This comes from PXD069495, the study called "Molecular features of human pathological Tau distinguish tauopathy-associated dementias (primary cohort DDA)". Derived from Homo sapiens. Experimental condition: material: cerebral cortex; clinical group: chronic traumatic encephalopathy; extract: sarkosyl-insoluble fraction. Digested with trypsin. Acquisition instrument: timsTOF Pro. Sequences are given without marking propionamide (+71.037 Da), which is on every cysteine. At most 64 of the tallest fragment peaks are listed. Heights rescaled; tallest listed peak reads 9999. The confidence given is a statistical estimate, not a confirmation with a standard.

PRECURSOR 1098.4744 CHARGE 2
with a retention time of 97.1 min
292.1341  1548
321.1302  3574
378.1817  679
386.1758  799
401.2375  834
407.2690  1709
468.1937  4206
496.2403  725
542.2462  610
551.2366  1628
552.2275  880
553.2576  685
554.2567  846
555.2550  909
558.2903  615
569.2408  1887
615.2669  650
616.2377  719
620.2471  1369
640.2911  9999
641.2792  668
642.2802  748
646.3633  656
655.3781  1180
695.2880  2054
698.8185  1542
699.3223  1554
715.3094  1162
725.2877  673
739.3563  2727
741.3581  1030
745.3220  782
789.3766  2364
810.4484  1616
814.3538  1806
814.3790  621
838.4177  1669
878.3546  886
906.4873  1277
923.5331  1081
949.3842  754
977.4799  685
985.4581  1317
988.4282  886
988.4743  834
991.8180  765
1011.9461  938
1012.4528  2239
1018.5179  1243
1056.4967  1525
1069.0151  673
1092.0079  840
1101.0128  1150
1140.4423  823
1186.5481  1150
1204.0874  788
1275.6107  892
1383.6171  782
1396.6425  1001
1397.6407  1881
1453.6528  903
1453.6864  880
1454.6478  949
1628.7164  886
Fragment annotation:
m/z 496.2403: y3
m/z 553.2576: y4
m/z 640.2911: y5
m/z 739.3563: y6
m/z 838.4177: y7
m/z 985.4581: y8
m/z 1056.4967: y9
m/z 1396.6425: y12
m/z 698.8185: y12++
m/z 1453.6528: y13
m/z 814.3538: y14++
m/z 1011.9461: y17++
m/z 321.1302: b2
m/z 468.1937: b3
m/z 569.2408: b4
m/z 1140.4423: b9
m/z 641.2792: y11-H2O++
m/z 551.2366: b4-H2O
m/z 725.2877: b5-H2O
m/z 699.3223: y12++ isotope
m/z 1012.4528: y17++ isotope
m/z 1454.6478: y13 isotope
Sequence: (ac)-MFFTCGPNEAM(ox)VVSGFCR
Confidence: confident
Modifications: acetylation on the N-terminus and oxidation on M11; Protein match: Flotillin-1 (FLOT1, O75955); Taxon: Homo sapiens; Residues whose order the peaks leave open: P7-E9, F16-R18